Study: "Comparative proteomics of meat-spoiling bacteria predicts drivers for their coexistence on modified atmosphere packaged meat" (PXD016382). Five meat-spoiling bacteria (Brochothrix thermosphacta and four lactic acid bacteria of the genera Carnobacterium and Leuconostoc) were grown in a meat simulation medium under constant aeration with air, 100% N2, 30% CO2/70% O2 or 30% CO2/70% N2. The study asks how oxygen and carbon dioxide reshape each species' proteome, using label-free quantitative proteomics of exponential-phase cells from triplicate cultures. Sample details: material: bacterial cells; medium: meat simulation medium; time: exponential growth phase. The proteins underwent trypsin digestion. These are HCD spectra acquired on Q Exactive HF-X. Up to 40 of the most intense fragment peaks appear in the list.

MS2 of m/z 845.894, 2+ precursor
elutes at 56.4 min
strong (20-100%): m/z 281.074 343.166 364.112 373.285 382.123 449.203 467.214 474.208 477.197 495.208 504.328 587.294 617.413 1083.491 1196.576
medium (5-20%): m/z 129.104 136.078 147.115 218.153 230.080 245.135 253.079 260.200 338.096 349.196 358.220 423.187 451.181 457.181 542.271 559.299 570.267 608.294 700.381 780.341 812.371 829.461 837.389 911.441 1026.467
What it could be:
- C[Pyro-carbamidomethyl]HTILGDVSNFDMAK	moderate
Fragment matches:
129.104	y_1-H2O
147.115	y_1
218.153	y_2
253.079	a_2
281.074	b_2
349.196	y_3
364.112	b_3-H2O
382.123	b_3
467.214	a_4
477.197	b_4-H2O
495.208	b_4
608.294	b_5
780.341	b_7
812.371	y_7
911.441	y_8
1026.467	y_9
1083.491	y_10
1196.576	y_11